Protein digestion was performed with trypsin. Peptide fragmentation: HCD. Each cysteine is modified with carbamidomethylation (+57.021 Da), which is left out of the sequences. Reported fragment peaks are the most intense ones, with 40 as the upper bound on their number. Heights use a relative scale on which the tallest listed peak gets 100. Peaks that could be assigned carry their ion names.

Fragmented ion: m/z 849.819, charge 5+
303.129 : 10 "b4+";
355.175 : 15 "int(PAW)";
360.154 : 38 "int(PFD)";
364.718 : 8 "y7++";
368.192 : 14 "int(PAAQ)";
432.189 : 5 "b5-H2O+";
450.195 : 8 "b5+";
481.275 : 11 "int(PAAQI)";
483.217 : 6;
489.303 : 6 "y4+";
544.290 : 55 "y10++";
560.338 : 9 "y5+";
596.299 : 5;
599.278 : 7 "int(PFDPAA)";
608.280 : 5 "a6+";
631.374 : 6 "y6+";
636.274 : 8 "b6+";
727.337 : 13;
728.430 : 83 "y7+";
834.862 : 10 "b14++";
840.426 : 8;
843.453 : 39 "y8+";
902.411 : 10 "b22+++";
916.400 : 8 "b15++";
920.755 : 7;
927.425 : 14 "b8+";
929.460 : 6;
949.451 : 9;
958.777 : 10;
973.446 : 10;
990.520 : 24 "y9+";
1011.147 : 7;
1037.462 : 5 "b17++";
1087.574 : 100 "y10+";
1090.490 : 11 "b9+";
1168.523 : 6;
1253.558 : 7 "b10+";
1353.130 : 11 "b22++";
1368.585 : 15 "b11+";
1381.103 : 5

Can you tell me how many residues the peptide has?
The peptide has 36 residues.

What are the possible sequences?
#1 SSGAFWKYYYDGKDYIEFNKEIPAWVPFDPAAQITK: 99%